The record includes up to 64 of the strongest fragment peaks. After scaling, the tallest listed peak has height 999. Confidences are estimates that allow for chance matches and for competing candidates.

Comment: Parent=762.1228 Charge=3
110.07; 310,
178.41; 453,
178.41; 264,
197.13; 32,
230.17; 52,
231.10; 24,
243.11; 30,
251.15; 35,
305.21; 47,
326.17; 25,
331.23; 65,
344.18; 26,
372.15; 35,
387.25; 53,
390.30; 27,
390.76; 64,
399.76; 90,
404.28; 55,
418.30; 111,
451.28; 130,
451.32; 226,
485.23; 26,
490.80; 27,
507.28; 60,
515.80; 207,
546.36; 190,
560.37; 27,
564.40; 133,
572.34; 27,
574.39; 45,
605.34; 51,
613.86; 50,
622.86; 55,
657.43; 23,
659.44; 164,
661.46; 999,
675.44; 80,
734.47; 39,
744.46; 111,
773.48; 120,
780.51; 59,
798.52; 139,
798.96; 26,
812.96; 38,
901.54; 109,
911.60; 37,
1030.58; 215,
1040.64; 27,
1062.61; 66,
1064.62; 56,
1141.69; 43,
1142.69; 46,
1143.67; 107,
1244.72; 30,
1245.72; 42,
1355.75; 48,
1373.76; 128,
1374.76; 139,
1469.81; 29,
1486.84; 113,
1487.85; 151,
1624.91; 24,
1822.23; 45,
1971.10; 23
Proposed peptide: [TMTpro]-LQINQEITELHPLK[TMTpro], very strong
Theoretical neutral mass: 2283.3448 Da
Explained intensity: 65%
Bonds covered: 13 of 13
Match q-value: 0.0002
Source protein: Golgin subfamily B member 1 (GOLGB1, Q14789)
Residues: 2905-2918
Neutral mass: 2283.347 Da
Annotation:
110.07; 310 = imm. H,
178.41; 453 = n/a,
178.41; 264 = n/a,
197.13; 32 = n/a,
230.17; 52 = n/a,
231.10; 24 = int. TE,
243.11; 30 = int. NQ,
251.15; 35 = int. LH,
305.21; 47 = whole tag,
326.17; 25 = int. EIT-H2O,
331.23; 65 = y3²⁺,
344.18; 26 = int. EIT,
372.15; 35 = int. NQE,
387.25; 53 = n/a,
390.30; 27 = a1,
390.76; 64 = n/a,
399.76; 90 = y4²⁺,
404.28; 55 = n/a,
418.30; 111 = b1,
451.28; 130 = n/a,
451.32; 226 = y1,
485.23; 26 = int. INQE,
490.80; 27 = n/a,
507.28; 60 = n/a,
515.80; 207 = n/a,
546.36; 190 = b2,
560.37; 27 = n/a,
564.40; 133 = y2,
572.34; 27 = n/a,
574.39; 45 = n/a,
605.34; 51 = n/a,
613.86; 50 = n/a,
622.86; 55 = n/a,
657.43; 23 = n/a,
659.44; 164 = b3,
661.46; 999 = y3,
675.44; 80 = n/a,
734.47; 39 = n/a,
744.46; 111 = n/a,
773.48; 120 = b4,
780.51; 59 = y4-H2O,
798.52; 139 = y4,
798.96; 26 = n/a,
812.96; 38 = n/a,
901.54; 109 = b5,
911.60; 37 = y5,
1030.58; 215 = b6,
1040.64; 27 = y6,
1062.61; 66 = n/a,
1064.62; 56 = n/a,
1141.69; 43 = y7,
1142.69; 46 = y7 isotope,
1143.67; 107 = b7,
1244.72; 30 = b8,
1245.72; 42 = b8 isotope,
1355.75; 48 = b9-H2O,
1373.76; 128 = b9,
1374.76; 139 = b9 isotope,
1469.81; 29 = b10-NH3,
1486.84; 113 = b10,
1487.85; 151 = b10 isotope,
1624.91; 24 = n/a,
1822.23; 45 = n/a,
1971.10; 23 = n/a

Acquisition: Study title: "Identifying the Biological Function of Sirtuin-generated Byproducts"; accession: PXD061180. Sample organism: Homo sapiens. Sample conditions: strain: HCT116; material: cell lysate; extract: soluble fraction after 48-58 °C heat gradient; multiplexed treatments: water control, O-acetyl-ADP-ribose, ADP-ribose, nicotinamide, NAD, AMP (1 mM each). Proteolytic enzyme: trypsin. Recorded with HCD fragmentation (instrument: Orbitrap Fusion Lumos).